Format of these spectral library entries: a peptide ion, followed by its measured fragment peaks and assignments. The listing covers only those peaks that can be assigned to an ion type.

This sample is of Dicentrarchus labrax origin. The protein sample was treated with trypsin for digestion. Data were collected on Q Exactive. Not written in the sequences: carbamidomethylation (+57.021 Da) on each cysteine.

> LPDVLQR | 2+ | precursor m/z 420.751
70.07	80 <imm(P)>
72.08	32 <imm(V)>
84.05	6 <imm(Q-NH3)>
86.10	100 <imm(L/I)>
88.04	4 <imm(D)>
175.12	11 <y1>
183.15	9 <a2>
185.09	4 <internal-PD-CO>
213.09	15 <internal-PD>
303.18	6 <y2>
312.16	3 <internal-PDV>
364.21	30 <y6^2>
416.26	11 <y3>
515.33	19 <y4>
630.36	21 <y5>
727.41	5 <y6>
How sure: 0.99

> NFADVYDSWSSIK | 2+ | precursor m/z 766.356
120.08	63 <imm(F)>
129.10	12 <y1-H2O>
130.09	5 <y1-NH3>
136.08	17 <imm(Y)>
147.11	11 <y1>
159.09	6 <imm(W)>
173.13	12 <internal-SI-CO>
187.11	4 <internal-DV-CO>
191.12	4 <internal-FA-CO>
201.12	10 <internal-SI>
215.10	3 <internal-DV>
219.11	4 <internal-FA>
234.12	100 <a2>
245.09	13 <b2-NH3>
260.20	4 <y2>
262.12	47 <b2>
274.12	14 <internal-SW>
286.14	3 <internal-ADV>
315.15	5 <b3-H2O>
316.13	11 <b3-NH3>
333.16	23 <b3>
334.14	9 <internal-FAD>
347.23	6 <y3>
366.13	3 <internal-YDS>
389.15	3 <internal-DSW>
430.17	3 <b4-H2O>
431.16	4 <b4-NH3>
434.26	19 <y4>
448.18	17 <b4>
620.34	8 <y5>
707.37	21 <y6>
822.40	21 <y7>
985.46	46 <y8>
1084.53	14 <y9>
1199.56	26 <y10>
1270.59	26 <y11>
How sure: 0.99